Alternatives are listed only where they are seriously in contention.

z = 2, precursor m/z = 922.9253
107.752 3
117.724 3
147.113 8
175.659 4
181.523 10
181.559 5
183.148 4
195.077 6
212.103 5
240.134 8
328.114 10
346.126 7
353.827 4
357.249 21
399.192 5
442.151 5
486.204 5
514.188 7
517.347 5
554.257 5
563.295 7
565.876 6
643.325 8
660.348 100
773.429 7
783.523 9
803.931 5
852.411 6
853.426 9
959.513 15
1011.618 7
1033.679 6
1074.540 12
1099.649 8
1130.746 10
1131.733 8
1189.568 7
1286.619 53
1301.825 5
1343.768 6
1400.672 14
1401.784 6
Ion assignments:
| m/z | ion |
|---|---|
| 563.295 | y4 |
| 660.348 | y5 +P |
| 773.429 | y6 +I |
| 959.513 | y7 +W |
| 1074.540 | y8 +D |
| 1189.568 | y9 +D |
| 1286.619 | y10 +P |
| 1400.672 | y11 +N |
| 346.126 | b3 +ETD |
| 643.325 | y5-NH3 |
| 328.114 | b3-H2O |
| 212.103 | NP internal |
Interpretation: ETDVNPDDWIPPQYR
Chance of being right: 0.99
Chemical formula: C82H117N21O28; Theoretical neutral mass: 1843.8377 Da; Precursor error: -0.9 ppm; Backbone bonds with an ion: 9 of 14; From protein: Transmembrane protein (TGME49_286530, S8GGP9); Species: Toxoplasma gondii; Order taken from the database: E1-D3, P12-R15

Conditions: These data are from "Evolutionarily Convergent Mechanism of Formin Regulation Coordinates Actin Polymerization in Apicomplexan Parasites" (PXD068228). Sample origin: Toxoplasma gondii ME49. Recorded for this sample: strain: ME49; extract: in-gel tryptic digest. For digestion, trypsin was used. Data acquired on Orbitrap Eclipse.